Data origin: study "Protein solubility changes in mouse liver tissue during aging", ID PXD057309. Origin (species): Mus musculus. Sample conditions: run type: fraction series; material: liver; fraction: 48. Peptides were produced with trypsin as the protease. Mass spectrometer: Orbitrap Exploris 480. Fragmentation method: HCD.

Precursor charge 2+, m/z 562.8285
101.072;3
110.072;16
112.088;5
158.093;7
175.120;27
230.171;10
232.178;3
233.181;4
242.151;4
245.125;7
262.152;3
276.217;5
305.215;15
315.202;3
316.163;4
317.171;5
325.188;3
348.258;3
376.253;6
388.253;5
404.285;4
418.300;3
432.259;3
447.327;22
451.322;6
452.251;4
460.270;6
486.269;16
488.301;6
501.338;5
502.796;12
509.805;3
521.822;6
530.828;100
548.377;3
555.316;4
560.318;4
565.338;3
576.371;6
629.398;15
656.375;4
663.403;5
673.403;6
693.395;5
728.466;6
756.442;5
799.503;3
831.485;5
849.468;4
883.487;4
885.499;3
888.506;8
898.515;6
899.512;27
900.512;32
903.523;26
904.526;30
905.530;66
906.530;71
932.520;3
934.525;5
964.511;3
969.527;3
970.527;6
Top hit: [TMTpro]-M[Oxidation]IQVASR [80%]; alternatively [TMTpro]-M[Oxidation]LQVASR [10%]
The I/L forms fit the peaks equally well.
What each peak is, taking the likeliest candidate: 101.072 [imm(Q)]; 112.088 [imm(R-NH3)]; 158.093 [y1-NH3]; 175.120 [y1]; 245.125 [y2-NH3]; 262.152 [y2]; 305.215 [cleaved tag]; 316.163 [y3-NH3]; 432.259 [y4]; 452.251 [b1]; 501.338 [b2-CH4SO]; 530.828 [precursor-CH4SO^2]; 560.318 [y5]; 565.338 [b2]; 629.398 [b3-CH4SO]; 656.375 [y6-NH3]; 673.403 [y6]; 693.395 [b3]; 728.466 [b4-CH4SO]; 799.503 [b5-CH4SO]; 932.520 [b6-H2O]